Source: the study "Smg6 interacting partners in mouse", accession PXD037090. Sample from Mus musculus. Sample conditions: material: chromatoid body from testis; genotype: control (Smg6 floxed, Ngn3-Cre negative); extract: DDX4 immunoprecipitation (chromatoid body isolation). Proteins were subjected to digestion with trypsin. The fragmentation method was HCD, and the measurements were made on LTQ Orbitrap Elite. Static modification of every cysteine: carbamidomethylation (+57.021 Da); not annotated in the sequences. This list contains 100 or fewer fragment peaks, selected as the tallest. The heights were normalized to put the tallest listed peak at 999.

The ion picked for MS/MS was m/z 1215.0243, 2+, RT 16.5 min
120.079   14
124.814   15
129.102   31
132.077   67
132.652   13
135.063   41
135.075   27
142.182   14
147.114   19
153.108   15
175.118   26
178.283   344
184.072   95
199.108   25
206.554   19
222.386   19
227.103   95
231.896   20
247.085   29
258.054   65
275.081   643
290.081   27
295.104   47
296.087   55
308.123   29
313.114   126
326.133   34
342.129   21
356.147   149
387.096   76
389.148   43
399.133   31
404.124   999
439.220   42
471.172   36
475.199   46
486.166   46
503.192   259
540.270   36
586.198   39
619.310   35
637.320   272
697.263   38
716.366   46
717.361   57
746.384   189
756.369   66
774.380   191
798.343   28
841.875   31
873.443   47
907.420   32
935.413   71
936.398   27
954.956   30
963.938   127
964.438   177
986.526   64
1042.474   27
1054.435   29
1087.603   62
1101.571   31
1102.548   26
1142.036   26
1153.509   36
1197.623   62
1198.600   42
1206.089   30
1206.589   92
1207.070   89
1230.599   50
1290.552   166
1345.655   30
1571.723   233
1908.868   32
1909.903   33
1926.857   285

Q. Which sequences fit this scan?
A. NCEVPEEPEDEDLVHPTYEK, probability 0.99

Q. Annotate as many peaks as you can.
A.
- y1-H2O, 129.10
- y1, 147.11
- int. PT, 199.11
- int. PE, 227.10
- a2, 247.09
- b2-NH3, 258.05
- b2, 275.08
- int. CE, 290.08
- int. PED, 342.13
- int. PEE, 356.15
- b3-NH3, 387.10
- int. CEV, 389.15
- b3, 404.12
- y3, 439.22
- int. EPED, 471.17
- a4, 475.20
- b4-NH3, 486.17
- b4, 503.19
- y4, 540.27
- int. PEDED, 586.20
- y5-H2O, 619.31
- y5, 637.32
- y6-H2O, 756.37
- y6, 774.38
- y14-H2O^2+, 841.88
- y7, 873.44
- b16-H2O^2+, 936.40
- y16^2+, 963.94
- y16^2+ iso1, 964.44
- y8, 986.53
- y9, 1101.57
- y10, 1230.60
- y13, 1571.72
- y16-H2O, 1908.87
- y16, 1926.86

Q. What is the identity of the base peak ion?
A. The annotation at m/z 404.124 is b3, which stands for the first 3 residues (NCE), charge 1+.

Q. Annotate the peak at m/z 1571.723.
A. m/z 1571.723, ion y13, the last 13 residues (PEDEDLVHPTYEK), charge 1+.

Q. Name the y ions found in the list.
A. y1, y3, y4, y5, y6, y7, y8, y9, y10, y13 and y16.